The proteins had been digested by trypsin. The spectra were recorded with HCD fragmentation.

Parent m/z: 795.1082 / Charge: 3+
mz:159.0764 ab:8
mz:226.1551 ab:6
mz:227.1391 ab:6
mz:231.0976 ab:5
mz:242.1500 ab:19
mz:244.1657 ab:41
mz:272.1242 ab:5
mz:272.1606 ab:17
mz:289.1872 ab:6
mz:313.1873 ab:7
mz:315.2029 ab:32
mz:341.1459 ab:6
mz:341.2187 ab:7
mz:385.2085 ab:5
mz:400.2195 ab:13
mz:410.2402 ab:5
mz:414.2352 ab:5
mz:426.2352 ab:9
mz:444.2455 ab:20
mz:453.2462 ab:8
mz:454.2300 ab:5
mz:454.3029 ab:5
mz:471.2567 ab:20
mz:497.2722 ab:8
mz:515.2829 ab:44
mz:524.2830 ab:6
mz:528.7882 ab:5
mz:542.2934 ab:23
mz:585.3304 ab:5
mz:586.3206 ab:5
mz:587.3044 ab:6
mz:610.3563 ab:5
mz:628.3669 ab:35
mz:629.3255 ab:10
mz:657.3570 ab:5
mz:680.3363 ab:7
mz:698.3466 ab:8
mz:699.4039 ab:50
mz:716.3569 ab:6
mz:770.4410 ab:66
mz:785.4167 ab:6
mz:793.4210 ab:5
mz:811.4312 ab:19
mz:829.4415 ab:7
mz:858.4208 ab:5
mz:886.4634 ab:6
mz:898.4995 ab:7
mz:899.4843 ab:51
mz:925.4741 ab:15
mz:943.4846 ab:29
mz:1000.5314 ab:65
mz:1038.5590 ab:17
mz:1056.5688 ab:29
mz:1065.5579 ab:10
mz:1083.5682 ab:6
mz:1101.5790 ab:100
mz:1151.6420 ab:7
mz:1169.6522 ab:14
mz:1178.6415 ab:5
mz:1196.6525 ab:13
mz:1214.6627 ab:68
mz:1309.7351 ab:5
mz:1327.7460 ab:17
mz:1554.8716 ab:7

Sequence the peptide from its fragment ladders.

The precursor is at m/z 795.1082, its charge is 3+, and its neutral mass is 2382.303 Da.

y ions read from the C-terminal end; the starting point is water plus a proton (19.018):
y2 244.1657: +225.1479 = a gap, perhaps K + P
y3 315.2029: +71.0372 = A
y4 444.2455: +129.0426 = E
y5 515.2829: +71.0374 = A
y6 628.3669: +113.0840 = L/I
y7 699.4039: +71.0370 = A
y8 770.4410: +71.0371 = A
y9 899.4843: +129.0433 = E
y10 1000.5314: +101.0471 = T
y11 1101.5790: +101.0476 = T
y12 1214.6627: +113.0837 = L/I
y13 1327.7460: +113.0833 = L/I
y? 1554.8716: +227.1256 = a gap, perhaps A + R, or L/I + N, or Q + V
Gap from the last y ion to MH+: 828.44 = a stretch of undetermined residues

From a start of one proton (1.007), the b ions read from the N-terminal end:
b2 159.0764: +158.0691 = a gap, perhaps A + S, or G + T
b3 272.1606: +113.0842 = L/I
b4 400.2195: +128.0589 = Q
b5 471.2567: +71.0372 = A
b6 542.2934: +71.0367 = A
b7 629.3255: +87.0321 = S
b8 716.3569: +87.0314 = S
b9 829.4415: +113.0846 = L/I
b10 886.4634: +57.0219 = G
b11 943.4846: +57.0212 = G
b12 1056.5688: +113.0842 = L/I
b13 1169.6522: +113.0834 = L/I

Reading, N- to C-terminus: <158.0691>LQAASSLGGLLLTTEAALAEA<225.1479> (unresolved stretches are given as masses). I and L are not distinguished.

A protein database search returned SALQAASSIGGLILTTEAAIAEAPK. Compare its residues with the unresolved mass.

- SA: calculated 158.069, observed 158.0691
- PK: calculated 225.148, observed 225.1479
The whole peptide comes to 2382.301 Da, against 2382.303 measured.

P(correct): 99%
Marked peaks: b2 = 159.0764, y2-H2O = 226.1551, y2-NH3 = 227.1391, internal TE = 231.0976, internal LQ = 242.1500, y2 = 244.1657, internal EAA = 272.1242, b3 = 272.1606, internal ALQ = 313.1873, y3 = 315.2029, internal IGGL = 341.2187, internal EAAI = 385.2085, b4 = 400.2195, y4-H2O = 426.2352, y4 = 444.2455, b5-H2O = 453.2462, b5-NH3 = 454.2300, b5 = 471.2567, y5-H2O = 497.2722, y5 = 515.2829, b6-H2O = 524.2830, b6 = 542.2934, y6-H2O = 610.3563, y6 = 628.3669, b7 = 629.3255, b8-H2O = 698.3466, y7 = 699.4039, b8 = 716.3569, y8 = 770.4410, b9-H2O = 811.4312, b9 = 829.4415, b10 = 886.4634, y9 = 899.4843, b11-H2O = 925.4741, b11 = 943.4846, y10 = 1000.5314, b12-H2O = 1038.5590, b12 = 1056.5688, y11-H2O = 1083.5682, y11 = 1101.5790, b13-H2O = 1151.6420, b13 = 1169.6522, y12-H2O = 1196.6525, y12 = 1214.6627, y13-H2O = 1309.7351, y13 = 1327.7460, y16 = 1554.8716